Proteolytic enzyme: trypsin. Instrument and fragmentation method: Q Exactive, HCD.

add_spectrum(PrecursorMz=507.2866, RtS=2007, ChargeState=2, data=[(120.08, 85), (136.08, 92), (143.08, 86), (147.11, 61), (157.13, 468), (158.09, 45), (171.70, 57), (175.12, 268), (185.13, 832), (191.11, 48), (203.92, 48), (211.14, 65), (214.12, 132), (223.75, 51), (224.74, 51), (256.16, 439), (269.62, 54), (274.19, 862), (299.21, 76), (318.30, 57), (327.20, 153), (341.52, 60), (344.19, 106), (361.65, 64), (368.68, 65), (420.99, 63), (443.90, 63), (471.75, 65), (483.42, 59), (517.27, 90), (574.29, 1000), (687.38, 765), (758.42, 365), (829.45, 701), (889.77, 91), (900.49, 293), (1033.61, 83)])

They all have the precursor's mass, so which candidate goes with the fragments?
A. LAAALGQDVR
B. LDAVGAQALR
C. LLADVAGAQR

The answer is A.

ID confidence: probable, 90%
Ions assigned: 574.29 y5, 274.19 y2, 185.13 b2, 687.38 y6, 829.45 y8, 157.13 a2, 256.16 b3, 758.42 y7, 900.49 y9, 175.12 y1, 327.20 b4, 214.12 int(AAA), 344.19 y6^2+, 517.27 y4, 143.08 int(AA), 299.21 a4, 158.09 y1-NH3